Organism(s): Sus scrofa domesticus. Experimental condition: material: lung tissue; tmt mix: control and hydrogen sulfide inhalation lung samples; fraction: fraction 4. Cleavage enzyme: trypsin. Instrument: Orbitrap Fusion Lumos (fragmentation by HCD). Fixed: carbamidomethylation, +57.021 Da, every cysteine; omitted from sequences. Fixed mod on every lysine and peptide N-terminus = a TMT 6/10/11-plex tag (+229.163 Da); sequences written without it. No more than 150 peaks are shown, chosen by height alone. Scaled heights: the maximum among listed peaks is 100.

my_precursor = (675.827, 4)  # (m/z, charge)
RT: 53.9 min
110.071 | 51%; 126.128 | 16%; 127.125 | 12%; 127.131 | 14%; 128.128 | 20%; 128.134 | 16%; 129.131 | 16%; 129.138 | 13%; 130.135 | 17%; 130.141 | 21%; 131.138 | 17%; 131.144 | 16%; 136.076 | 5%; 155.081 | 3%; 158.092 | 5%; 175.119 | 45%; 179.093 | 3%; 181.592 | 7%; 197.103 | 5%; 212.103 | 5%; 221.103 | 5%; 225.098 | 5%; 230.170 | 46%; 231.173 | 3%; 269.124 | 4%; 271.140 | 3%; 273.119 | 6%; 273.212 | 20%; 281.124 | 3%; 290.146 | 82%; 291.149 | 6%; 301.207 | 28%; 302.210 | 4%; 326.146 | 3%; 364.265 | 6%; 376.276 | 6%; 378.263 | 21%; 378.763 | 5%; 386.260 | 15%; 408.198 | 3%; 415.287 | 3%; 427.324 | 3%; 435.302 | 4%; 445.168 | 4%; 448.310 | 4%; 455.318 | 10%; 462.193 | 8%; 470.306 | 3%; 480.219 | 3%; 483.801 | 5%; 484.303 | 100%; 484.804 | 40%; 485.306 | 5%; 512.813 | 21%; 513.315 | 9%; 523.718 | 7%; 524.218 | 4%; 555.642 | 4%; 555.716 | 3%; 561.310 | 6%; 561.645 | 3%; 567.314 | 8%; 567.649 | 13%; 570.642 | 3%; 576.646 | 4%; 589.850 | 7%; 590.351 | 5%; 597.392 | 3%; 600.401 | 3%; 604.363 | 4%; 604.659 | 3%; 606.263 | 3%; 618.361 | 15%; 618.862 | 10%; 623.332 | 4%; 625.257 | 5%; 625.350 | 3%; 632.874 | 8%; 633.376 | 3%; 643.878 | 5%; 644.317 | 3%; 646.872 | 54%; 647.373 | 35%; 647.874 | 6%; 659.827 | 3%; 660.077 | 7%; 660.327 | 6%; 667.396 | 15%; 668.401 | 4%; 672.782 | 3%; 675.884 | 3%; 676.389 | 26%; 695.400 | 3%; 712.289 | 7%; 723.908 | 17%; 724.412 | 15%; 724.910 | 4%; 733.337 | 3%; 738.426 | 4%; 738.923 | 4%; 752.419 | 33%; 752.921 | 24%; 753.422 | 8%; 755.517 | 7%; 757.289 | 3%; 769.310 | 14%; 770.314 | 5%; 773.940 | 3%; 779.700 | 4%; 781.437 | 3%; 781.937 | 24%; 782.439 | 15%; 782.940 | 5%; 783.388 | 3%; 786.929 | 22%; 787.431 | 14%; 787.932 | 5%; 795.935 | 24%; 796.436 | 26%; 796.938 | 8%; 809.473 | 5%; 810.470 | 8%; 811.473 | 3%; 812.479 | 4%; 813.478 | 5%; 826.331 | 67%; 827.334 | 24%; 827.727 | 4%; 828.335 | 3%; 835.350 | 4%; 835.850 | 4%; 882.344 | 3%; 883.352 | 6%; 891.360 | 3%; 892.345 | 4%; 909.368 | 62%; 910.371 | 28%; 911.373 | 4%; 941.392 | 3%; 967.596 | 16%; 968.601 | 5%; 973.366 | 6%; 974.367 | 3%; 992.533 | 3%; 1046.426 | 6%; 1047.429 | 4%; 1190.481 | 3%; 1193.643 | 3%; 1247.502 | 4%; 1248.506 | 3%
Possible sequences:
  APKPDGPGGGPGGSHM[Oxidation]GGSYGDDR	near certain
PTMs: oxidation on M16 | Formula: C107[13C]8H176N32[15N]2O39S | Matched intensity: 81% | Bonds covered: 19 of 23 | Measured neutral mass: 2699.279 Da | Residues the ladder does not order: P2-K3, P4-D5, P7-G8, G21-D22
Peak identities: {"484.303": "b5(2+)", "290.146": "y2", "826.331": "y8", "909.368": "y9-CH4SO", "646.872": "b10(2+)", "110.071": "imm(H)", "230.170": "whole tag", "175.119": "y1", "484.804": "b5(2+) iso1", "647.373": "b10(2+) iso1", "752.419": "b13(2+)", "301.207": "b1", "910.371": "y9-CH4SO iso1", "796.436": "b14(2+) iso1", "752.921": "b13(2+) iso1", "795.935": "b14(2+)", "827.334": "y8 iso1", "786.929": "b14-H2O(2+)", "378.263": "b3(2+)", "512.813": "b6(2+)", "130.141": "reporter ion", "273.212": "a1", "128.128": "reporter ion", "131.138": "reporter ion", "723.908": "b12(2+)", "130.135": "reporter ion", "129.131": "reporter ion", "126.128": "reporter ion", "128.134": "reporter ion", "131.144": "reporter ion", "967.596": "b5", "667.396": "int(PKPD)", "618.361": "b9(2+)", "724.412": "b12(2+) iso1", "769.310": "y7", "787.431": "b14-H2O(2+) iso1", "127.131": "reporter ion", "129.138": "reporter ion", "127.125": "reporter ion", "455.318": "int(PK)", "618.862": "b9(2+) iso1", "513.315": "b6(2+) iso1", "796.938": "b14(2+) iso2", "753.422": "b13(2+) iso2", "462.193": "y4", "660.077": "p-CH4SO(4+) iso1", "523.718": "y10-CH4SO(2+)", "712.289": "y6", "589.850": "b8(2+)", "755.517": "b3", "647.874": "b10(2+) iso2", "273.119": "y2-NH3", "660.327": "p-CH4SO(4+) iso2", "1046.426": "y10-CH4SO", "291.149": "y2 iso1", "973.366": "y9", "197.103": "int(SH-CO)", "625.257": "y5", "787.932": "b14-H2O(2+) iso2", "212.103": "int(GPG)", "968.601": "b5 iso1", "590.351": "b8(2+) iso1", "485.306": "b5(2+) iso2", "136.076": "imm(Y)", "770.314": "y7 iso1", "225.098": "int(SH)", "158.092": "y1-NH3", "378.763": "b3(2+) iso1", "269.124": "int(GPGG)", "724.910": "b12(2+) iso2", "911.373": "y9-CH4SO iso2", "668.401": "int(PKPD) iso1", "1247.502": "y13-CH4SO", "445.168": "y4-NH3", "524.218": "y10-CH4SO(2+) iso1", "1047.429": "y10-CH4SO iso1", "302.210": "b1 iso1", "576.646": "b15(3+)", "155.081": "int(GP)", "828.335": "y8 iso2", "974.367": "y9 iso1", "1190.481": "y12-CH4SO", "427.324": "int(PK-CO)", "231.173": "whole tag iso1", "1248.506": "y13-CH4SO iso1", "659.827": "p-CH4SO(4+)", "555.716": "y10(2+)", "695.400": "b11(2+)"}